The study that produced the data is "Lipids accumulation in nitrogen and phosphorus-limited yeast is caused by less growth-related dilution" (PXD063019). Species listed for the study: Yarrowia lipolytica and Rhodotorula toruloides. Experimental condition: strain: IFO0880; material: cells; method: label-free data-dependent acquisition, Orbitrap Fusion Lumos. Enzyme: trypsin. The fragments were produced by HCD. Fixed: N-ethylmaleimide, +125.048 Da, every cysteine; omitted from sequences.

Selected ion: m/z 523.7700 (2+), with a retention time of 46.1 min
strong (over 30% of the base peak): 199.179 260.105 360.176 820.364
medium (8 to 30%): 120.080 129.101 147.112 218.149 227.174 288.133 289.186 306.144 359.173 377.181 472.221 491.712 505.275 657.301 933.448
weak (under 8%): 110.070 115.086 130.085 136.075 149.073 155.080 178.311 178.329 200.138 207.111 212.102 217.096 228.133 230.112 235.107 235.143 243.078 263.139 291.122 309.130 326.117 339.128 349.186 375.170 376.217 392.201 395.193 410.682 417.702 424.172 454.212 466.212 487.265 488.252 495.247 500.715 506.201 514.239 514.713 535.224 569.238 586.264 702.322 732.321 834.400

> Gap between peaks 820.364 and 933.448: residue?
The two peaks differ by 113.084; this matches leucine or isoleucine (L/I), residue mass 113.084.

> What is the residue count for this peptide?
Residues: 8.

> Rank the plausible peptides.
IIYANPCK (confident, 99%)

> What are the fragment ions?
820.364 y(6)+ | 199.179 a(2)+ | 472.221 y(3)+ | 227.174 b(2)+ | 933.448 y(7)+ | 657.301 y(5)+ | 147.112 y(1)+ | 129.101 y(1)-H2O+ | 586.264 y(4)+ | 136.075 imm(Y) | 235.107 int YA | 207.111 int YA-CO | 375.170 y(2)+ | 130.085 y(1)-NH3+ | 569.238 y(4)-NH3+ | 326.117 int PC | 454.212 y(3)-H2O+ | 410.682 y(6)++ | 212.102 int NP

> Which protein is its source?
ornithine decarboxylase (Rt10032_c19g6191, A0A511KRL7, Rhodotorula toruloides), residues 193 to 200; number of other genes with the same peptide: 2.

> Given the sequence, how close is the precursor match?
theoretical_mz=523.7706; error=-1.2 ppm.

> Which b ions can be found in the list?
b2.